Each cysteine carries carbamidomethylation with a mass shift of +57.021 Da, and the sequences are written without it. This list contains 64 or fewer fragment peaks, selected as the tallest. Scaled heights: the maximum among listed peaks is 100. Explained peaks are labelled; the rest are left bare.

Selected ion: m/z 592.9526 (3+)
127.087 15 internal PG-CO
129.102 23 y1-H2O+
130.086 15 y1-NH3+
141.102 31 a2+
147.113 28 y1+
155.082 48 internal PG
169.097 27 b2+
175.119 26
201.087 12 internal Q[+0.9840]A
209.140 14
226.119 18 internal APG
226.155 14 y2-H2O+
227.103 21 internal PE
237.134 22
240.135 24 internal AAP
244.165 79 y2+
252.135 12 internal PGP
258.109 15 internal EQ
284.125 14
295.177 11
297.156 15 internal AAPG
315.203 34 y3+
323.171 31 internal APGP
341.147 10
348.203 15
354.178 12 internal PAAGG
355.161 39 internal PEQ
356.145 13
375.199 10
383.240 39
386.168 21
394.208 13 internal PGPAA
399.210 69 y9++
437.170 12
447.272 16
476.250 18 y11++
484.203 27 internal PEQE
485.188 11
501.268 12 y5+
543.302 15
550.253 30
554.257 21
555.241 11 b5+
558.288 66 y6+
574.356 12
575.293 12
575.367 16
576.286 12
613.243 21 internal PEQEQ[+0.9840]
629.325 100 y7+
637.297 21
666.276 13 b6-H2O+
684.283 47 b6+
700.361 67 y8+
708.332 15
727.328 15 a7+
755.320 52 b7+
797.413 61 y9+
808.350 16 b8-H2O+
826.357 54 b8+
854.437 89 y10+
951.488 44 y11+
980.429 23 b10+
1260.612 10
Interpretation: APEQEQ[+0.9840]AAPGPAAGGEAPK
How sure: 0.95
Other contenders: APEQ[+0.9840]EQAAPGPAAGGEAPK (0.05)
Modifications: deamidation on Q6
Elemental formula: C75H117N21O29
Calculated monoisotopic mass: 1775.8326 Da
Precursor error: +1.9 ppm
Share of listed intensity explained: 77%
Backbone bonds with an ion: 14 of 18
Taxon: Homo sapiens
Neutral mass: 1775.836 Da

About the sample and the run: The sample material stems from Homo sapiens. Sample details: clinical group: histologically normal; time: fetal; material: brain; extract: basic reversed-phase peptide fractionation; method: basic reversed-phase fractionation, LTQ Orbitrap Elite; fraction: 16. The digestion used trypsin. The fragmentation method was HCD.